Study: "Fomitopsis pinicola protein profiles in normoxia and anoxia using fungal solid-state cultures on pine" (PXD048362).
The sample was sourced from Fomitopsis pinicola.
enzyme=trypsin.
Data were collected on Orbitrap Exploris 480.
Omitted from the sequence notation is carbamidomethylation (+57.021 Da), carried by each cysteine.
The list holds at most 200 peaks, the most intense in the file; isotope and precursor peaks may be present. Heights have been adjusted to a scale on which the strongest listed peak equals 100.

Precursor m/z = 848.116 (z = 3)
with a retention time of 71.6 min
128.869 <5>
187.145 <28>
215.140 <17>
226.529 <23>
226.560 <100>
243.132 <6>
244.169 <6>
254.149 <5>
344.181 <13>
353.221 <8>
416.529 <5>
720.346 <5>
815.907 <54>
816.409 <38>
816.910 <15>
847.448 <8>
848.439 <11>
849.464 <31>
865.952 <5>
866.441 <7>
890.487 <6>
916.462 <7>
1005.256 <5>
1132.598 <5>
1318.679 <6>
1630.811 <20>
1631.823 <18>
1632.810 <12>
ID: TIEIGVVTVPSQADLESGKVEGTGR [90%]
PTMs: none
Molecular formula: C108H184N30O40
Explained intensity: 47%
Bonds covered: 6 of 24
Source protein: Proteasome subunit alpha type (FOMPIDRAFT_1025584, S8F268)
Location: 211-235
Neutral mass: 2541.326 Da
Residues whose order the peaks leave open: T1-I2, I4-V9, P10-Q12, A13-D14, L15-E16, S17-R25
Annotation: 890.49 = y9 | 1132.60 = y11 | 1318.68 = y13 | 1630.81 = y16 | 815.91 = y16++ | 215.14 = b2 | 344.18 = b3 | 187.15 = a2 | 816.41 = y16++ 13C | 816.91 = y16++ 13C2 | 1631.82 = y16 13C